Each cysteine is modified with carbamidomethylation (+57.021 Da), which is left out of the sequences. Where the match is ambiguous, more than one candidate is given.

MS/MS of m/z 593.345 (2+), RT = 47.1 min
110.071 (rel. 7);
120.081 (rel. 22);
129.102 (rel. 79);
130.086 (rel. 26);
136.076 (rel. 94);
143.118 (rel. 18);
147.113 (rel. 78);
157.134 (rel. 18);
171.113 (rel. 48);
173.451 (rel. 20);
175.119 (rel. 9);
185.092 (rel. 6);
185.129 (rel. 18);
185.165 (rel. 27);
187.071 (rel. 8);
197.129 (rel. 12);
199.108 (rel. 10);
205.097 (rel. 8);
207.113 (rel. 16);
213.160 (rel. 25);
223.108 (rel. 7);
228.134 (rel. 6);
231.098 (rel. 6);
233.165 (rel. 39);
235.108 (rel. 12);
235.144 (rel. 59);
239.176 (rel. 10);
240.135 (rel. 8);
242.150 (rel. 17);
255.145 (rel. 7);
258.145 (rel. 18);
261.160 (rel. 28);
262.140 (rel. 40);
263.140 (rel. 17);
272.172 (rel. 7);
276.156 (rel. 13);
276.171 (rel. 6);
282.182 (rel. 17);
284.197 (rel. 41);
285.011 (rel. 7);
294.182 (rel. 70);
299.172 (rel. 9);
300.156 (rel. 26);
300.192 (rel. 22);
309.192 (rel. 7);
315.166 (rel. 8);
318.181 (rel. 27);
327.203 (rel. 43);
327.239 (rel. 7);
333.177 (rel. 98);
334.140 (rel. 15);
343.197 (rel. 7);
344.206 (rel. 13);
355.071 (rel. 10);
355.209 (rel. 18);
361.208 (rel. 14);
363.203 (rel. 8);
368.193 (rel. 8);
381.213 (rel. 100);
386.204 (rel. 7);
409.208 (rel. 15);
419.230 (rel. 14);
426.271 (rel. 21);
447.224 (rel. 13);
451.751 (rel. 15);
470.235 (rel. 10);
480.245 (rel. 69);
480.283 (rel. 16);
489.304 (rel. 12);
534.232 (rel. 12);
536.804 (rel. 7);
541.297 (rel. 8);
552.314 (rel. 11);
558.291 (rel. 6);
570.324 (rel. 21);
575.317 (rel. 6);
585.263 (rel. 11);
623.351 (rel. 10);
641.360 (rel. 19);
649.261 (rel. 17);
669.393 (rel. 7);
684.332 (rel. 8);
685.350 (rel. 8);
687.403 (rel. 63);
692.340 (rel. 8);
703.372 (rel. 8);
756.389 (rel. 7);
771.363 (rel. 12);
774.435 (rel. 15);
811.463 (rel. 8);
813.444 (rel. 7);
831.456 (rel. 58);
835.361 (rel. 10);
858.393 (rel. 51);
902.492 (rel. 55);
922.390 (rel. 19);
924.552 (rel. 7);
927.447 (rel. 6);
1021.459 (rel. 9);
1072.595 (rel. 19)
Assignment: IGLAGSPTKVN[Deamidated]K - very strong, 99%
Mods: deamidation on N11; Chemical formula: C52H92N14O17; Bonds covered: 10 of 11; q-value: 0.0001; Protein match: Electron transfer flavoprotein domain protein (etfB, D5RDU8); Protein positions: 217-228; Species: Fusobacterium nucleatum; Neutral mass: 1184.675 Da
Peak annotations:
m/z 129.102: y1-H2O
m/z 147.113: y1
m/z 687.403: y6
m/z 831.456: y8
m/z 902.492: y9
m/z 171.113: b2
m/z 327.203: int PTK
m/z 284.197: b3
m/z 262.140: y2
m/z 130.086: y1-NH3
m/z 426.271: int PTKV
m/z 1072.595: y11
m/z 143.118: a2
m/z 242.150: int GLA
m/z 451.751: y9++
m/z 774.435: y7
m/z 361.208: y3
m/z 344.206: y6++
m/z 489.304: y4
m/z 299.172: int GLAG
m/z 541.297: int PTKVN[Deamidated]
m/z 669.393: y6-H2O
m/z 309.192: int PTK-H2O
m/z 813.444: y8-H2O
m/z 536.804: y11++
m/z 343.197: y3-H2O
m/z 924.552: b10

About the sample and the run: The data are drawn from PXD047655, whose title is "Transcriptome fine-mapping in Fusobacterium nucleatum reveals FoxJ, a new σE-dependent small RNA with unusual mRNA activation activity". This one is from Fusobacterium nucleatum subsp. nucleatum ATCC 23726. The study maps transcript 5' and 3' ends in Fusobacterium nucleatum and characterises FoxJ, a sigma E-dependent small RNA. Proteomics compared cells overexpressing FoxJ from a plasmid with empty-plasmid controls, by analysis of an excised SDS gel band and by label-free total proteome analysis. Experimental condition: strain: ATCC 23726; material: cells; genome: NZ_CP028109.1. Protease used: trypsin. Instrument and fragmentation method: Orbitrap Fusion, HCD.